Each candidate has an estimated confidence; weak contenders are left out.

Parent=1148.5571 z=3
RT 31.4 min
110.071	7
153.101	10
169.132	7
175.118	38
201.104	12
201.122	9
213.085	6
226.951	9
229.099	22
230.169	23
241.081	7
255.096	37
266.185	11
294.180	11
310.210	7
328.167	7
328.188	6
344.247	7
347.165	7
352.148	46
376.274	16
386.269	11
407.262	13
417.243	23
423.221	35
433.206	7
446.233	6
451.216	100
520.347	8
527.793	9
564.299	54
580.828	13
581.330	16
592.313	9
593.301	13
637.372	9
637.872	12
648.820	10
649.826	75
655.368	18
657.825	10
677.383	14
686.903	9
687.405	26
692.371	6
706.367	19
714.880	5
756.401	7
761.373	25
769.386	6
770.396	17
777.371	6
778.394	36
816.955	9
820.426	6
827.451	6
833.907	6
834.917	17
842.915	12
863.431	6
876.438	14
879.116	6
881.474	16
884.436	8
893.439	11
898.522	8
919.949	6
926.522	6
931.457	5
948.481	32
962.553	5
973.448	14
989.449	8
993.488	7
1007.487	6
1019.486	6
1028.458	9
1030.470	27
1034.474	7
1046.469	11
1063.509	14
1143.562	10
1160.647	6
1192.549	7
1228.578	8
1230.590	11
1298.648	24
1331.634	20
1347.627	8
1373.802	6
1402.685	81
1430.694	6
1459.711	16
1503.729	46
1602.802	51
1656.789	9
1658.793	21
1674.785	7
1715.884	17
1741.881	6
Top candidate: [TMT6plex]-RPGDTAVQEDLQETPM[Oxidation]VTSLGPDTQDLER
P(correct): 99%
Molecular formula: C140[13C]4H236N39[15N]O55S | Error: -6.7 ppm | Matched intensity: 29% | Cleavages seen: 20 of 28 | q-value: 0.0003 | Neutral mass: 3442.649 Da
Peaks accounted for: 175.118: y1 | 230.169: cleaved tag | 328.188: b4^2 | 386.269: b1 | 417.243: y3 | 527.793: b8^2 | 592.313: b9^2 | 649.826: b10^2 | 655.368: b4 | 706.367: b11^2 | 761.373: y6 | 770.396: b12^2 | 827.451: b6 | 834.917: b13^2 | 876.438: b14-18^2 | 898.522: a7 | 926.522: b7 | 973.448: y8 | 1007.487: b16^2 | 1030.470: y9 | 1143.562: y10 | 1230.590: y11 | 1298.648: b10 | 1331.634: y12 | 1430.694: y13 | 1656.789: y15-18 | 1674.785: y15

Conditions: Proteins were digested with trypsin. Dissociation method: HCD.